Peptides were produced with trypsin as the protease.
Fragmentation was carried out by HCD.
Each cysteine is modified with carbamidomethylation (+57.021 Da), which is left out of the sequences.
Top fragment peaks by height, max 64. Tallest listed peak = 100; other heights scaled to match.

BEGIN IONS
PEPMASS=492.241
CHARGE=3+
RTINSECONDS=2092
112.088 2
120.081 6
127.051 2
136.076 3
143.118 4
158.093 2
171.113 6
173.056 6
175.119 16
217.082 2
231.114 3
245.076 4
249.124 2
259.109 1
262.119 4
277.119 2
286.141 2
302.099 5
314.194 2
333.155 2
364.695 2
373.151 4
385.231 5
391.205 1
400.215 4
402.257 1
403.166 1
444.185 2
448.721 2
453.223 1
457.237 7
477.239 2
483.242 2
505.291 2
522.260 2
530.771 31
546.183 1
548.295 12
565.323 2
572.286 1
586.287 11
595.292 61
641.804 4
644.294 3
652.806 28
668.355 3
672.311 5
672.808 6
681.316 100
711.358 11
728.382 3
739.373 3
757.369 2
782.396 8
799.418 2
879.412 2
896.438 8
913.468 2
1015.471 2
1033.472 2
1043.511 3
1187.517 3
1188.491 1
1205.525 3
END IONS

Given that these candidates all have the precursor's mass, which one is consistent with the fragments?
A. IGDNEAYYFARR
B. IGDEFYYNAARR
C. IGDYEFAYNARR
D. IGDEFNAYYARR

It is D, IGDEFNAYYARR. Tally of matched b and y ions: 7 for A, 10 for B, 7 for C and 15 for D.

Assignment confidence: firm, 99%
Ion assignments:
imm R-NH3 112.088
imm F 120.081
imm Y 136.076
a2 143.118
y1-NH3 158.093
b2 171.113
int(GD) 173.056
y1 175.119
int(DE-CO) 217.082
int(DE) 245.076
int(EF-CO) 249.124
int(EF-H2O) 259.109
int(FN) 262.119
int(EF) 277.119
b3 286.141
int(GDE) 302.099
y2-NH3 314.194
int(FNA) 333.155
y5(2+) 364.695
y3-NH3 385.231
y6(2+) 400.215
y3 402.257
y7-NH3(2+) 448.721
y7(2+) 457.237
y8-NH3(2+) 522.260
y8(2+) 530.771
y4-NH3 548.295
y4 565.323
y9-H2O(2+) 586.287
y9(2+) 595.292
b11-H2O(2+) 641.804
y10-NH3(2+) 644.294
y10(2+) 652.806
y11-H2O(2+) 672.311
y11-NH3(2+) 672.808
y11(2+) 681.316
y5-NH3 711.358
y5 728.382
y6-NH3 782.396
y6 799.418
y7-NH3 896.438
y7 913.468
y8-NH3 1043.511